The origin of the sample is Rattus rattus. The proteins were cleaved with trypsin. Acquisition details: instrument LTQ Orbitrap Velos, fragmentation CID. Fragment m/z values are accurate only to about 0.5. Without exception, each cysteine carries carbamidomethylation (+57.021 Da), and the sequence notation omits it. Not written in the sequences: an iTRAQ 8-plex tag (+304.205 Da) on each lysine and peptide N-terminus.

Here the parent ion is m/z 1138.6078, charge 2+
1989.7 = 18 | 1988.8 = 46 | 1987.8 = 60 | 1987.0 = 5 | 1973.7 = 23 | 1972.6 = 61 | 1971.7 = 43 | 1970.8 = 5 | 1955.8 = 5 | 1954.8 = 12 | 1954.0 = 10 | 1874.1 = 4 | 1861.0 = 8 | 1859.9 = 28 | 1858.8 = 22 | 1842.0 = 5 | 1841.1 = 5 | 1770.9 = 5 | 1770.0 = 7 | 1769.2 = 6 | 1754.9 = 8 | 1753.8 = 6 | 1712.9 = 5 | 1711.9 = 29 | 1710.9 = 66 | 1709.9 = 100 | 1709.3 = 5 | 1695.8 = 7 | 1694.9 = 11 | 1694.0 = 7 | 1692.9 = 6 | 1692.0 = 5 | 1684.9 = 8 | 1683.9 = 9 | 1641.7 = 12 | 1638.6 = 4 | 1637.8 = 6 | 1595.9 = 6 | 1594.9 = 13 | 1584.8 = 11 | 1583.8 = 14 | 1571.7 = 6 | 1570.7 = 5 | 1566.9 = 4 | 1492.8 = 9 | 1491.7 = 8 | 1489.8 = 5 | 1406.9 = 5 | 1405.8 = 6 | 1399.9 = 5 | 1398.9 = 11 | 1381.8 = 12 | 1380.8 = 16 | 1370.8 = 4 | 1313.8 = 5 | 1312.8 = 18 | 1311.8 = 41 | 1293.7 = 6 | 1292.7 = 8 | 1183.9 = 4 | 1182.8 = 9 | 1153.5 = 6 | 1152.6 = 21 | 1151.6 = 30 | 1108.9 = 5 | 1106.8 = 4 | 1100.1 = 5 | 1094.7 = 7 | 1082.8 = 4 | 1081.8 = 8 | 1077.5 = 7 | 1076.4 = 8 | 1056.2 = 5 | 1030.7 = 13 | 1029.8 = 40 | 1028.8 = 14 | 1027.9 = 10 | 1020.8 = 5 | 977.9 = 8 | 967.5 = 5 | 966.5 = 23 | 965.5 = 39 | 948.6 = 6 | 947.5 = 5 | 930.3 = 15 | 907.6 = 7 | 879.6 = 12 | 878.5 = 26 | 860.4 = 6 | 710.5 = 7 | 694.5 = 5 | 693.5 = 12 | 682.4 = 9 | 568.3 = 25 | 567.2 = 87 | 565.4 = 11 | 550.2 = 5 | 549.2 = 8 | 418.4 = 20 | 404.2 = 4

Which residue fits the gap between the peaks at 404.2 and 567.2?
The spacing of 163.0 matches tyrosine (Y), whose residue mass is 163.1.

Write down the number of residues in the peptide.
It has 15 residues.

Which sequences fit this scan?
IFQKGESPVDYDGGR (confidence 99%)

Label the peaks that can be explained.
404.2: y4; 567.2: y5; 682.4: y6; 878.5: y8; 965.5: y9; 1094.7: y10; 1151.6: y11; 1583.8: y12; 1858.8: y14; 930.3: y14++; 418.4: b1; 565.4: b2; 693.5: b3; 1182.8: b5; 1311.8: b6; 1398.9: b7; 1594.9: b9; 1709.9: b10; 549.2: y5-H2O; 860.4: y8-H2O; 947.5: y9-H2O; 948.6: y9-NH3; 1076.4: y10-H2O; 1694.9: y13-NH3; 1380.8: b7-H2O; 1692.0: b10-H2O; 1692.9: b10-NH3; 1370.8: a7; 568.3: y5 isotope; 694.5: b3 isotope; 879.6: y8 isotope; 966.5: y9 isotope; 1152.6: y11 isotope; 1183.9: b5 isotope; 1312.8: b6 isotope; 1399.9: b7 isotope; 1584.8: y12 isotope; 1595.9: b9 isotope; 1695.8: y13-NH3 isotope; 1710.9: b10 isotope; 1859.9: y14 isotope

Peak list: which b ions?
b1, b2, b3, b5, b6, b7, b9 and b10.

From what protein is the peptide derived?
Protein disulfide-isomerase A6 (Pdia6, Q63081, Rattus norvegicus), residues 242 to 256.

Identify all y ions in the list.
y4, y5, y6, y8, y9, y10, y11, y12 and y14.

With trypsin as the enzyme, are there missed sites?
1, C-terminal to K4.